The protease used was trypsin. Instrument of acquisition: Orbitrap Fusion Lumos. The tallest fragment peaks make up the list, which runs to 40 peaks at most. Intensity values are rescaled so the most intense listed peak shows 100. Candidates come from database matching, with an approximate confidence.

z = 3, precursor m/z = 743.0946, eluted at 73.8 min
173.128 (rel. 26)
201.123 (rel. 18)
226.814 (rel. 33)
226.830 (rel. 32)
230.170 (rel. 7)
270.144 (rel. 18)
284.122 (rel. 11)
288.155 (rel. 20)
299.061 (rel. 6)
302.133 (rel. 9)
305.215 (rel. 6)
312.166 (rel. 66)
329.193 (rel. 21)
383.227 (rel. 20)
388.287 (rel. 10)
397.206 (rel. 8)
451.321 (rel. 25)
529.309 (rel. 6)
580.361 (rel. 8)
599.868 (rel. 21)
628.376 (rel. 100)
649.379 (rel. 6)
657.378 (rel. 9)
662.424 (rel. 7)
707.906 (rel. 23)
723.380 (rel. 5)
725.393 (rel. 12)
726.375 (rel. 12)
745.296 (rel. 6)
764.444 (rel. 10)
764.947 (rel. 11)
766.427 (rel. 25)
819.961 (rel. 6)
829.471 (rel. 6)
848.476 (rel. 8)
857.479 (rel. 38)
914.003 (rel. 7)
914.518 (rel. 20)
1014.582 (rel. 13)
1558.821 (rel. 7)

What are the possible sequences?
TVSLLGEITDK[+304.2071]GEEK[+304.2071] (confidence 99%)

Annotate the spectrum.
{"857.48": "y10++", "173.13": "a2", "451.32": "y1", "766.43": "y4", "707.91": "y7++", "599.87": "y5++", "288.16": "b3", "914.52": "b9", "383.23": "b4-H2O", "270.14": "b3-H2O", "201.12": "b2", "764.95": "y8++ isotope", "764.44": "y8++", "657.38": "y6++", "848.48": "y10-H2O++", "580.36": "y2", "305.22": "cleaved tag", "649.38": "internal TDK[+304.2071]", "819.96": "y9-H2O++"}

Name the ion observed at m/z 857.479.
Identity of m/z 857.479: y10++ - the last 10 residues (GEITDKGEEK), charge 2+.

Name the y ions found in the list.
y1, y2, y4, y5, y6, y7, y8 and y10.

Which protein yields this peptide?
SohB protein, peptidase U7 family (sohB, Q6ML34), residues 221 to 235.